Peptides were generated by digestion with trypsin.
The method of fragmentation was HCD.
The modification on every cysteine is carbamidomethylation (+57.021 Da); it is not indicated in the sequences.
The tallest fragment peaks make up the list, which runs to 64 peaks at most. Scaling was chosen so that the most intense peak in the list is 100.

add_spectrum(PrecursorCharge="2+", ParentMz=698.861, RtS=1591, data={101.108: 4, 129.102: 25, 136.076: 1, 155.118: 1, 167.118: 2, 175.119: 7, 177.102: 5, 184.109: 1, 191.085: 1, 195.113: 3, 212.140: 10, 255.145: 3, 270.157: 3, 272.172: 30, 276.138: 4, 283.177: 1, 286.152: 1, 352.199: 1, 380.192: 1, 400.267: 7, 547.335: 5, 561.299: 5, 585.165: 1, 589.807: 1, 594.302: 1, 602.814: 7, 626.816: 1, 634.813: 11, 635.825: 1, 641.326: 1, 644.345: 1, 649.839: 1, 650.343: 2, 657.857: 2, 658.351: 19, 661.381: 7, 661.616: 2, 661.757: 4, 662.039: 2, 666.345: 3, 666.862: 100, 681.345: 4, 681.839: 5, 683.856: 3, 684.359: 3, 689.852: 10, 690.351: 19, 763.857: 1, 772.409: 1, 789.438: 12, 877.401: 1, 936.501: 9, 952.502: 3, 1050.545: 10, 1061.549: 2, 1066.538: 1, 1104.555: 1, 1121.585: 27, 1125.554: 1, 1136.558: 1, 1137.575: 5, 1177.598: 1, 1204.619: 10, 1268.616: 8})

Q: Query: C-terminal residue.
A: Residue: arginine (R).

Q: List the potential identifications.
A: KM(ox)ANFQNFKPR (99%)

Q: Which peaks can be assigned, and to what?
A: 101.108 [a1] | 175.119 [y1] | 212.140 [b2-CH4SO] | 255.145 [y2-NH3] | 272.172 [y2] | 276.138 [b2] | 283.177 [b3-CH4SO] | 400.267 [y3] | 547.335 [y4] | 561.299 [y9++] | 602.814 [y10-CH4SO++] | 634.813 [y10++] | 644.345 [y5-NH3] | 661.381 [y5] | 666.862 [parent-CH4SO++] | 689.852 [parent-H2O++] | 690.351 [parent-NH3++] | 772.409 [y6-NH3] | 789.438 [y6] | 936.501 [y7] | 1050.545 [y8] | 1061.549 [b9-CH4SO] | 1104.555 [y9-NH3] | 1121.585 [y9] | 1125.554 [b9] | 1204.619 [y10-CH4SO] | 1268.616 [y10]

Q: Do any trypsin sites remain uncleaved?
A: Total missed: 1 (after K1).

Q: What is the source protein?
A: Hypoxia-inducible factor 1-alpha inhibitor (HIF1AN, Q9NWT6), residues 107 to 117.

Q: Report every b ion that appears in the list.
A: b2 and b9.

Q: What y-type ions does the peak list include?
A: y1, y2, y3, y4, y5, y6, y7, y8, y9 and y10.